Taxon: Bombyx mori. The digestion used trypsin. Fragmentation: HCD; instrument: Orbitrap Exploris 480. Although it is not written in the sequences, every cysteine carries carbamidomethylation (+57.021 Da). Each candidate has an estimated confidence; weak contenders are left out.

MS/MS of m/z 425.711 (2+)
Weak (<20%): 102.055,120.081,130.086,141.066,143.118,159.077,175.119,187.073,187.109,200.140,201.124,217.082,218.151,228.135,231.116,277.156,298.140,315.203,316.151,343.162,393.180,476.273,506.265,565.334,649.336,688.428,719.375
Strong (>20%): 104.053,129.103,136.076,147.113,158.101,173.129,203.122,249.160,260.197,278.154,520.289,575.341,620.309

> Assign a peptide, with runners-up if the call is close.
MVNLDMK (99%)

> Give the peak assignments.
203.122 a2 | 104.053 M immonium | 147.113 y1 | 129.103 y1-18 | 278.154 y2 | 620.309 y5 | 719.375 y6 | 130.086 y1-17 | 393.180 y3 | 343.162 int NLD | 231.116 b2 | 506.265 y4

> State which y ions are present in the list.
y1, y2, y3, y4, y5 and y6.

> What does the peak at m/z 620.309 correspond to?
Peak at m/z 620.309, assigned y5: the last 5 residues (NLDMK), charge 1+.

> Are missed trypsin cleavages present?
No missed sites.

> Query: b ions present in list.
b2.